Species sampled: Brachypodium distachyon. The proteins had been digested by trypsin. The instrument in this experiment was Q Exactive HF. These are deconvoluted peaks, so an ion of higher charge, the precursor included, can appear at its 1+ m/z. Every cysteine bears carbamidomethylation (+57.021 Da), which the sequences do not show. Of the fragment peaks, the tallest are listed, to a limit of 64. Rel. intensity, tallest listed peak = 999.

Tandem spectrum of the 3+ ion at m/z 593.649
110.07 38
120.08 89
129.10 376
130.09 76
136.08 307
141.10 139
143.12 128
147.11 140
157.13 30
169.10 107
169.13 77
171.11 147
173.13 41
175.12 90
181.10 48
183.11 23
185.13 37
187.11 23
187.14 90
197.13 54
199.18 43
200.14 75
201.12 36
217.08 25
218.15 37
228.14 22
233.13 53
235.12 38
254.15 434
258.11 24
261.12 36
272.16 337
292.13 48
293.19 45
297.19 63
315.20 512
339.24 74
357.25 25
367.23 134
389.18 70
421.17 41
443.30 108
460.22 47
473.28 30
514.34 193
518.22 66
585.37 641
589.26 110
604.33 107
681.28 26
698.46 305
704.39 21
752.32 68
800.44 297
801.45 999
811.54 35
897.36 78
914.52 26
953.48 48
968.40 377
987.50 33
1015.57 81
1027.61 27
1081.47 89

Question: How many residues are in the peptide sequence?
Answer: Residues: 16.

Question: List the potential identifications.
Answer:
* APYQEYTDLLAAKPAK - very strong

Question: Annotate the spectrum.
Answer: y1 147.11 | y2 218.15 | y3 315.20 | y4 443.30 | y5 514.34 | y6 585.37 | y6++ 293.19 | y7 698.46 | y8 811.54 | y10 1027.61 | b2 169.10 | b4 460.22 | b5 589.26 | b6 752.32 | b8 968.40 | b9 1081.47 | y1-H2O 129.10 | y1-NH3 130.09 | y2-H2O 200.14 | y2-NH3 201.12 | y3-H2O 297.19 | a2 141.10 | internal LA-CO 157.13 | internal LA 185.13 | internal TD 217.08 | internal PY-CO 233.13 | internal QE 258.11 | internal PY 261.12 | internal YQ 292.13 | internal PYQ 389.18 | internal YQE 421.17 | internal PYQE 518.22 | internal PYQEY 681.28 | Y immonium 136.08

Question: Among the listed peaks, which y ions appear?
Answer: y1, y2, y3, y4, y5, y6, y7, y8 and y10.

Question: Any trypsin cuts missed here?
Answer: No, none.